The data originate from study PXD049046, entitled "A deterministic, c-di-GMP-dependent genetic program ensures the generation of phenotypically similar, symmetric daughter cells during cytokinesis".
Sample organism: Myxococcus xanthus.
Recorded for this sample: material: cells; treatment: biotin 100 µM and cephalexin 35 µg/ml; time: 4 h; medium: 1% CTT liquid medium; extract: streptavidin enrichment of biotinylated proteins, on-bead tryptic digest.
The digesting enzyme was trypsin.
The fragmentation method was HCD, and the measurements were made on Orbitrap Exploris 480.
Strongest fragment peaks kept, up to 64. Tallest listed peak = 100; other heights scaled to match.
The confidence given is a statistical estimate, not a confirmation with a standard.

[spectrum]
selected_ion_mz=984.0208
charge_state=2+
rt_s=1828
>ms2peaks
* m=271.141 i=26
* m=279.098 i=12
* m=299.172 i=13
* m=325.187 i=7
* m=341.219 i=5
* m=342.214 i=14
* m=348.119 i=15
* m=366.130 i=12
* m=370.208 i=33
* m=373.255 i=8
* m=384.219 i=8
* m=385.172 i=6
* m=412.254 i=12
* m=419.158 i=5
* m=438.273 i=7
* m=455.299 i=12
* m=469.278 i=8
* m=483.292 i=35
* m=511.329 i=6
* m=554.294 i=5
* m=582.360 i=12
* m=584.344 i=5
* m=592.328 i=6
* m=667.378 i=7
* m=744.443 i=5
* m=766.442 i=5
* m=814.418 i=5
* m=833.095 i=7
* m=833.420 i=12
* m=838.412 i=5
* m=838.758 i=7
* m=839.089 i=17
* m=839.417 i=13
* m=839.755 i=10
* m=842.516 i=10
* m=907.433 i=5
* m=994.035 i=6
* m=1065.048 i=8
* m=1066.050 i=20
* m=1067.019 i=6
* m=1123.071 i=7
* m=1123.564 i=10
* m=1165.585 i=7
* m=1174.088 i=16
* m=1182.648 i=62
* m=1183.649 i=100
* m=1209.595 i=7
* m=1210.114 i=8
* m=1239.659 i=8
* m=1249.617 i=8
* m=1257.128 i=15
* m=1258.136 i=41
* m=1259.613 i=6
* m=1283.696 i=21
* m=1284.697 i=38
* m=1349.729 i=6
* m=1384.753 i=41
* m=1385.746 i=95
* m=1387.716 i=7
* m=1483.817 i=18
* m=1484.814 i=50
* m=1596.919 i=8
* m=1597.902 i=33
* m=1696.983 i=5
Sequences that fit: {"AIGVHNATSGMIADVIQAAK": "long shot", "AIGVHNATSGMLADVIQAAK": "long shot"}
Mass alone cannot separate the I and L versions.
Explained peaks under the best match: 341.219: b4; 592.328: b6; 833.420: b9-H2O